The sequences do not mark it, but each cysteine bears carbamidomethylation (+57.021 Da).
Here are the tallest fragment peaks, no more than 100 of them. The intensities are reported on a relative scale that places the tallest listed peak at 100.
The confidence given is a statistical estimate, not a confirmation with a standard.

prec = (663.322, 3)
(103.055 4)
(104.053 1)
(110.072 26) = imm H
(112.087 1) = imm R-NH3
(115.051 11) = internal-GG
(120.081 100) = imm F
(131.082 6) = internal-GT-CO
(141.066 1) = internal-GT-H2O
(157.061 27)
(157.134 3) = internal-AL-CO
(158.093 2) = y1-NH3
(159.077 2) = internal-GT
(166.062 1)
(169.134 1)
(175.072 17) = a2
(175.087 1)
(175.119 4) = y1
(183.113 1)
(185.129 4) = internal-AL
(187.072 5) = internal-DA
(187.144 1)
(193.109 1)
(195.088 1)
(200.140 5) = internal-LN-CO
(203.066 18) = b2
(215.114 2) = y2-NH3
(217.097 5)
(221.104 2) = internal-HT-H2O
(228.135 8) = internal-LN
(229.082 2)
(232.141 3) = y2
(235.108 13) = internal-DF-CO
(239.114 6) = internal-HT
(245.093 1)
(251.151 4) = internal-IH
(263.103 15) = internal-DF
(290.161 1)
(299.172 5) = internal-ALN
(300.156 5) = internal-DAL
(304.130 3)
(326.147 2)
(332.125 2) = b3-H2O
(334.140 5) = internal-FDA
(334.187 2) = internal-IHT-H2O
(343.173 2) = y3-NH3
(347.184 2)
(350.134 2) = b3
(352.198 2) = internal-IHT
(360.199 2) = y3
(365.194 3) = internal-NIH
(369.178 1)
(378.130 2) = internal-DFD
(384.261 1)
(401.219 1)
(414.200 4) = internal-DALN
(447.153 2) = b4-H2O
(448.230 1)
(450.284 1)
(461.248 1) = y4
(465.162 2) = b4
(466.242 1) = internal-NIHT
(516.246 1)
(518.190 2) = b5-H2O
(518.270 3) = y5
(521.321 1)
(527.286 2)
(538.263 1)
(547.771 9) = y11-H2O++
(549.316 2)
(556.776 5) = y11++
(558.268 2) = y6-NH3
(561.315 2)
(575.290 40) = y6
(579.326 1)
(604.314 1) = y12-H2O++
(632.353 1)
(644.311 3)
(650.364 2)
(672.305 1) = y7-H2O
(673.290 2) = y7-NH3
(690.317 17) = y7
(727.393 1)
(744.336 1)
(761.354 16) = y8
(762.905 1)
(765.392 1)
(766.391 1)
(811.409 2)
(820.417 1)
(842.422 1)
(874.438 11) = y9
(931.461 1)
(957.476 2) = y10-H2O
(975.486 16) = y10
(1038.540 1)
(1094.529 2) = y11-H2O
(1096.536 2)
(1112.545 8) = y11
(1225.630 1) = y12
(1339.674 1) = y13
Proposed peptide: SDFDALNIHTLAN[Deamidated]GGTQGR, firm
Modifications: deamidation on N13
Theoretical neutral mass: 1986.9395 Da
Bonds covered: 16 of 18
Neutral mass: 1986.944 Da
Residues the ladder does not order: S1-D2, A5-L6

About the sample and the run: Peptides were produced with trypsin as the protease. Which instrument? Q Exactive.